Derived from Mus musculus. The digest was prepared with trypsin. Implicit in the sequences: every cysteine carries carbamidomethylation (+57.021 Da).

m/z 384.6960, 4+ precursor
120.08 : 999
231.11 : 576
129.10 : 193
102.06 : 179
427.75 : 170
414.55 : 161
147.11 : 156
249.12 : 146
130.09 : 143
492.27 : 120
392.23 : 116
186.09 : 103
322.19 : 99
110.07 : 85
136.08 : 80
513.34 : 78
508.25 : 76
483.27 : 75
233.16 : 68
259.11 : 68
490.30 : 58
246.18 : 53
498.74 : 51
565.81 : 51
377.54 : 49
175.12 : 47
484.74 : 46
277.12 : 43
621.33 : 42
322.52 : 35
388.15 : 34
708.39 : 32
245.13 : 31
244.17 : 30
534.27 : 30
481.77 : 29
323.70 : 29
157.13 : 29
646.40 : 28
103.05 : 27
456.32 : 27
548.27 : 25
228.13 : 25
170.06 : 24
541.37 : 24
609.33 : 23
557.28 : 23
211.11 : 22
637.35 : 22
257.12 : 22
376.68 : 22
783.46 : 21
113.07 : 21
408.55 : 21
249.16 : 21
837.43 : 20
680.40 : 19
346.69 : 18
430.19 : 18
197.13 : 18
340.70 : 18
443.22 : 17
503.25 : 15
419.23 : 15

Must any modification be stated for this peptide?
No modification to report.

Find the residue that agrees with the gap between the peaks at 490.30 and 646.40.
A gap of 156.10 fits arginine (R), residue mass 156.10.

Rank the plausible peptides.
EFEFEAHRPFVK (0.99)

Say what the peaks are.
102.06 [a1], 110.07 [Imm-H], 120.08 [Imm-F], 129.10 [y1-H2O], 130.09 [y1-NH3], 147.11 [y1], 197.13 [y3++], 245.13 [int PF], 246.18 [y2], 249.12 [a2], 259.11 [b2-H2O], 277.12 [b2], 323.70 [y5++], 377.54 [y9+++], 388.15 [b3-H2O], 392.23 [y6++], 427.75 [y7++], 483.27 [y8-H2O++], 490.30 [y4], 492.27 [y8++], 565.81 [y9++], 621.33 [y10-H2O++], 646.40 [y5], 783.46 [y6]

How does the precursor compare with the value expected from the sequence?
The calculated value is m/z 384.6965, and the resulting error is -1.3 ppm.

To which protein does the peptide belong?
Sodium channel regulatory subunit beta-3 (Scn3b, Q8BHK2), residues 125 to 136.

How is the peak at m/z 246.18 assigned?
The signal at m/z 246.18 is annotated y2: the last 2 residues (VK), charge 1+.

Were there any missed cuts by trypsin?
No.